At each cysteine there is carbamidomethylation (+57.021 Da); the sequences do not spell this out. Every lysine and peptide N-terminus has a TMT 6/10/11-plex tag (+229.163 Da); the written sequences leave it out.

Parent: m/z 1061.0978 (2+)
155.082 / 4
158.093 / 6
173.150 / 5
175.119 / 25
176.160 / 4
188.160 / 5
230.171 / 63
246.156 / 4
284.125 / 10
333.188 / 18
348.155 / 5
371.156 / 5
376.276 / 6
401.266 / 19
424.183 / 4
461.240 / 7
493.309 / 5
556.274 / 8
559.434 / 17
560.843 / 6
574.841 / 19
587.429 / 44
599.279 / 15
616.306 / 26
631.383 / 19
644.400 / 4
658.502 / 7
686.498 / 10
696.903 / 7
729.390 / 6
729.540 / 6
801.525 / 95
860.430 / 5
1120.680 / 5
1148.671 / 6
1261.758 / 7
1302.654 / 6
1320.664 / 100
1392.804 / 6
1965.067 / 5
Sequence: KVDPSYLMLPGESAR - 99%
Modified residues: only the fixed ones
Formula: C89[13C]8H159N21[15N]2O27S
Theoretical neutral mass: 2120.1706 Da
Cleavages seen: 10 of 14
Source protein: Titin (Ttn, A2ASS6)
Residues: 4630-4644
Taxon: Mus musculus
Peak assignments: [(155.082, "int(PG)"), (158.093, "y1-NH3"), (175.119, "y1"), (230.171, "cleaved tag"), (246.156, "y2"), (284.125, "int(PGE)"), (333.188, "y3"), (348.155, "int(PSY)"), (371.156, "int(PGES)"), (461.240, "int(PSYL)"), (559.434, "a1"), (587.429, "b1"), (599.279, "y6-NH3"), (616.306, "y6"), (631.383, "b7^2"), (658.502, "a2"), (686.498, "b2"), (696.903, "b8^2"), (729.390, "y7"), (801.525, "b3"), (860.430, "y8"), (1120.680, "a6"), (1148.671, "b6"), (1261.758, "b7"), (1302.654, "y12-H2O"), (1320.664, "y12"), (1392.804, "b8")]

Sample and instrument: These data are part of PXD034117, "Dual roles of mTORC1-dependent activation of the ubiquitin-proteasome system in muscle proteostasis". Sample from Mus musculus. Recorded for this sample: material: skeletal muscle. The proteins were cleaved with trypsin. MS used: Q Exactive HF.